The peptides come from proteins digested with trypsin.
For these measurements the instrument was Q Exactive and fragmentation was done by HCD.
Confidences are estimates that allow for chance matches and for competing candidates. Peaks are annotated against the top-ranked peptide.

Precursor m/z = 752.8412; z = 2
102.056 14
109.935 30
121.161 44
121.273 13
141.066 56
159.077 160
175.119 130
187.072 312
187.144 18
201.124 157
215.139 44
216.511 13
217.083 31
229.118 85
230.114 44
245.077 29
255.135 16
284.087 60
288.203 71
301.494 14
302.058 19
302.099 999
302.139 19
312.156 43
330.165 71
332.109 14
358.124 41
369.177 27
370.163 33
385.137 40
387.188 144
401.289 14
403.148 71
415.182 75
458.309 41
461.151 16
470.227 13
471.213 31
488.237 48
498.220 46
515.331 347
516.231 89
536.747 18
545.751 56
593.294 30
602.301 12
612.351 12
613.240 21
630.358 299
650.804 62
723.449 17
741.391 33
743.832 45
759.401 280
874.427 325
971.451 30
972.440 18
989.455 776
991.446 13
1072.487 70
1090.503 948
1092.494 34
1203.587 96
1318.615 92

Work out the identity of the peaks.
immonium E at 102.06; a2 at 159.08; y1 at 175.12; b2 at 187.07; internal LT-CO at 187.14; internal DL-CO at 201.12; internal LT at 215.14; internal TD at 217.08; internal DL at 229.12; internal ED at 245.08; b3-H2O at 284.09; y2 at 288.20; b3 at 302.10; internal DLT-H2O at 312.16; internal DLT at 330.17; internal TDD at 332.11; a4 at 387.19; y3 at 401.29; b4 at 415.18; y4 at 458.31; internal TDDE at 461.15; a5 at 488.24; b5-H2O at 498.22; y5 at 515.33; b5 at 516.23; y10-H2O^2 at 536.75; y10^2 at 545.75; y11-H2O^2 at 593.29; y11^2 at 602.30; y6-H2O at 612.35; y6 at 630.36; y12-H2O^2 at 650.80; y7-H2O at 741.39; precursor-H2O^2 at 743.83; y7 at 759.40; y8 at 874.43; y9-H2O at 971.45; y9 at 989.46; y10-H2O at 1072.49; y10 at 1090.50; y11 at 1203.59; y12 at 1318.62

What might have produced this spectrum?
1) GEDLTDDEDGGIIR 99%

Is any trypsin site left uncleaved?
Missed sites: 0.

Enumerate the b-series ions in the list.
b2, b3, b4 and b5.

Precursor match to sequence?
The theoretical value, m/z 752.8417, yields a relative error of -0.7 ppm.